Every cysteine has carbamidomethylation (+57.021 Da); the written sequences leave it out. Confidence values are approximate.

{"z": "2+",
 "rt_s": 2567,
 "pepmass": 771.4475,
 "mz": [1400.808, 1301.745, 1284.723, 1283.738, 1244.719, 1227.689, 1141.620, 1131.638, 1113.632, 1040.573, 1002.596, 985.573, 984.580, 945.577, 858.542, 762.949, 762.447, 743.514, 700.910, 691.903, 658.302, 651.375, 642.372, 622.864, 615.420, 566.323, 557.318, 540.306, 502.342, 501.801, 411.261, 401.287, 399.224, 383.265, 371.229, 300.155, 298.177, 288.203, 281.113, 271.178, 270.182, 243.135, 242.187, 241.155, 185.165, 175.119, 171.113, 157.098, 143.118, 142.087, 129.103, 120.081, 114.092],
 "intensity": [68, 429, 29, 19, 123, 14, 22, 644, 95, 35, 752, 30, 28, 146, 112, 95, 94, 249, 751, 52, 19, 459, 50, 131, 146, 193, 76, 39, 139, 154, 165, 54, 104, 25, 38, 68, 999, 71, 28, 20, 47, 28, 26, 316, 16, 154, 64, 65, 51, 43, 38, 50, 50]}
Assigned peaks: 114.092 a1; 129.103 int(VG-CO); 142.087 b1; 143.118 int(GL-CO); 157.098 int(VG); 171.113 int(GL); 175.119 y1; 241.155 b2; 242.187 int(KL); 243.135 int(LE); 270.182 a3; 271.178 y2-NH3; 288.203 y2; 298.177 b3; 300.155 int(GLE); 383.265 a4; 399.224 int(VGLE); 401.287 y3; 411.261 b4; 501.801 y9²⁺; 540.306 b5; 557.318 y10-H2O²⁺; 566.323 y10²⁺; 615.420 y5; 622.864 y11²⁺; 642.372 y12-H2O²⁺; 651.375 y12²⁺; 691.903 y13-H2O²⁺; 700.910 y13²⁺; 743.514 y6; 762.447 p-H2O²⁺; 762.949 p-H2O²⁺ isotope; 858.542 y7; 945.577 y8; 984.580 y9-H2O; 985.573 y9-NH3; 1002.596 y9; 1040.573 b10; 1113.632 y10-H2O; 1131.638 y10; 1141.620 b11; 1227.689 y11-NH3; 1244.719 y11; 1283.738 y12-H2O; 1284.723 y12-NH3; 1301.745 y12; 1400.808 y13
Leading candidate: [Acetyl]-VVGLEGSDKLTILR
Chance of being right: 99%
Modified residues: acetylation on the N-terminus
Theoretical neutral mass: 1540.8825 Da
Error: -1.3 ppm
Explained intensity: 96%
Source protein: Ficolin-1 (FCN1, O00602)
Protein's organism: Homo sapiens
Precursor neutral mass: 1540.880 Da
Order not shown by the fragments: none

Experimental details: The material is from Homo sapiens. Protein cleavage by trypsin. The experiment used HCD for fragmentation.